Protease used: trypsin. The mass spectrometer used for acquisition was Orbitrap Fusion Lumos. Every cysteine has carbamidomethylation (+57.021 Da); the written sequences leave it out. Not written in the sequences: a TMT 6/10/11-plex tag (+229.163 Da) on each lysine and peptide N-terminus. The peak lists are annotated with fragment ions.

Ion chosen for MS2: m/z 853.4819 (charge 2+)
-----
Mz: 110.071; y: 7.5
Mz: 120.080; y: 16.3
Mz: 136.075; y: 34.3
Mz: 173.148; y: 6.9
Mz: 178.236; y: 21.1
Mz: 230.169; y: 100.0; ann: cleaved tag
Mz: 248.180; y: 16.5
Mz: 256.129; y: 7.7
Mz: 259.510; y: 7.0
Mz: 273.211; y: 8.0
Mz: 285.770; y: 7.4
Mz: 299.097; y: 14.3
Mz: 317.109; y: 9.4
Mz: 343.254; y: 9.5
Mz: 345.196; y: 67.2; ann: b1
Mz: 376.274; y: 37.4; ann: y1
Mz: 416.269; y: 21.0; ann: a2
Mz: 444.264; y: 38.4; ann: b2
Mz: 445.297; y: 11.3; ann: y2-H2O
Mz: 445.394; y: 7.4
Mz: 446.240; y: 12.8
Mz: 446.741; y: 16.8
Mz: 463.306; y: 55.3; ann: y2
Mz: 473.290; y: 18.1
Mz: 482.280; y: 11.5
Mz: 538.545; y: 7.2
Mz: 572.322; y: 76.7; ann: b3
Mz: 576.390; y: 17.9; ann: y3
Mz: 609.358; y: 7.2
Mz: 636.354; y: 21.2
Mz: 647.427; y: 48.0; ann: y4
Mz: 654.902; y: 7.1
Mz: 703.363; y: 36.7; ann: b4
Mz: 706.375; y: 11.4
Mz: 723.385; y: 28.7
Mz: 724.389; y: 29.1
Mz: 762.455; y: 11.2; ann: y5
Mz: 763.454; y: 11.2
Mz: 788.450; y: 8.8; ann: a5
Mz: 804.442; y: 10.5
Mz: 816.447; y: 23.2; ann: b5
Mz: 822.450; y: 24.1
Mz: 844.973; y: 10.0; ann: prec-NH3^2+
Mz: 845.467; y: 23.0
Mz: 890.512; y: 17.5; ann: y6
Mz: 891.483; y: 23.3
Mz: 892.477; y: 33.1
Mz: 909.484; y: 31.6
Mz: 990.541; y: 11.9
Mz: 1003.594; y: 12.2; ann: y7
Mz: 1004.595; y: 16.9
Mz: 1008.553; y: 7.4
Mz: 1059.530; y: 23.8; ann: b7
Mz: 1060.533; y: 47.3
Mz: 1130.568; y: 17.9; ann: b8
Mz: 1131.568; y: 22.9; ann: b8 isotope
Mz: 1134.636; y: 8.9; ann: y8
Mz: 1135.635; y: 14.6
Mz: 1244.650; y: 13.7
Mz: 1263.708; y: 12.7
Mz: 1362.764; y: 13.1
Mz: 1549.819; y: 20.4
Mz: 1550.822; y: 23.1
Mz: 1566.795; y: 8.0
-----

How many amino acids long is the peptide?
Residue count: 11.

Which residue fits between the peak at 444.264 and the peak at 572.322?
The difference is 128.058, which corresponds to glutamine (Q), residue mass 128.059.

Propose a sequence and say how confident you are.
1. DVQMLQDAISK | 99%

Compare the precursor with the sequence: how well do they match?
Taking 853.4816 as the calculated m/z, the error equals +0.4 ppm.

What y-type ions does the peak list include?
y1, y2, y3, y4, y5, y6, y7 and y8.